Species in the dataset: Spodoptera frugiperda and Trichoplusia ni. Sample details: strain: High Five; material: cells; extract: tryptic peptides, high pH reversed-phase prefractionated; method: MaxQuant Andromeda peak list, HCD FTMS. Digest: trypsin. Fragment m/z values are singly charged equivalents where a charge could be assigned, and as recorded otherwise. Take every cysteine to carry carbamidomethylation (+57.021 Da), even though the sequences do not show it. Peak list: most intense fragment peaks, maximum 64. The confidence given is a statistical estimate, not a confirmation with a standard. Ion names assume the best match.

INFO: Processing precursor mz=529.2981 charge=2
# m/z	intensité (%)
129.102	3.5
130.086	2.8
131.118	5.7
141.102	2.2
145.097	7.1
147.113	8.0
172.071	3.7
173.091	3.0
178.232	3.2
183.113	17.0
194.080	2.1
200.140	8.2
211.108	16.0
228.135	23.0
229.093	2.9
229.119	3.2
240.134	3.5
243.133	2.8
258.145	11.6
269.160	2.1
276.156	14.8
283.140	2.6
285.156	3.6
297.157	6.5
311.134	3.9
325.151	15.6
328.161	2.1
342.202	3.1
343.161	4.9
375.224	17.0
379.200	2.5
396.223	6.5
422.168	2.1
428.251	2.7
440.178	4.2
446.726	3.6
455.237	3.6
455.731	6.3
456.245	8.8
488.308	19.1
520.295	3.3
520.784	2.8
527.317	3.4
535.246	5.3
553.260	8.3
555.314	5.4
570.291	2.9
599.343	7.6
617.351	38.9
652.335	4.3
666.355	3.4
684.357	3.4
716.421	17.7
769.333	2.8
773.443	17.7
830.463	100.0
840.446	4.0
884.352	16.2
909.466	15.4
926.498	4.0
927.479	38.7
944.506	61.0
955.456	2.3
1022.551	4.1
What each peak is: y1-H2O 129.102, y1-NH3 130.086, y1 147.113, NG internal 172.071, a2 200.140, b2-NH3 211.108, b2 228.135, NGG internal 229.093, VE internal 229.119, EL internal 243.133, y2-H2O 258.145, y2 276.156, b3 285.156, b4-NH3 325.151, NGGV internal 328.161, VEL internal 342.202, GGVE internal 343.161, y3 375.224, y4 488.308, parent-H2O^2 520.295, parent-NH3^2 520.784, b6-NH3 553.260, b6 570.291, y5-H2O 599.343, y5 617.351, y6 716.421, y7 773.443, y8 830.463, y9-H2O 926.498, y9-NH3 927.479, y9 944.506
Best hit: LNGGVELVEK
Confidence in the match: very strong, 99%
Competing matches: n/a
PTMs: none; Elemental formula: C46H80N12O16; Calculated monoisotopic mass: 1056.5815 Da; Share of listed intensity explained: 73%; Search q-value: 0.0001; Measured neutral mass: 1056.582 Da